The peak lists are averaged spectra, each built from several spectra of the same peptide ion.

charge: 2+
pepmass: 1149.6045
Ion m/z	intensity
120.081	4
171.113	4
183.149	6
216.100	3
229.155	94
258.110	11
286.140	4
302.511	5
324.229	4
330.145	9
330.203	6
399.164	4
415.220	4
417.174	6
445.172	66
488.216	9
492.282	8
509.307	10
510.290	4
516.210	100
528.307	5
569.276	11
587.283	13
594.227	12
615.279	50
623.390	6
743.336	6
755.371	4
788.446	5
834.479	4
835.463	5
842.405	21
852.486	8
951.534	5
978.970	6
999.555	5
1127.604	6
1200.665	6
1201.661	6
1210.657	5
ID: Q(-17.03)FADAVQVPILANITEFGATPL, 0.90
Monoisotopic mass: 2297.1943 Da
Protein match: 2-methylisocitrate lyase (prpB, P77541)
Residues: 198-219
Protein's organism: Escherichia coli
Residues whose order the peaks leave open: Q1-A3, P9-A19, P21-L22
Explained peaks: 120.081 -> immonium F, 171.113 -> internal AV, 229.155 -> y2, 258.110 -> internal ADA, 286.140 -> internal DAV, 324.229 -> internal PIL, 330.145 -> b3, 330.203 -> y3, 417.174 -> a4, 445.172 -> b4, 488.216 -> a5, 509.307 -> internal PILAN, 516.210 -> b5, 587.283 -> a6, 615.279 -> b6, 743.336 -> b7, 842.405 -> b8

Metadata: The sample material stems from Escherichia coli. MS/MS fragmentation: HCD.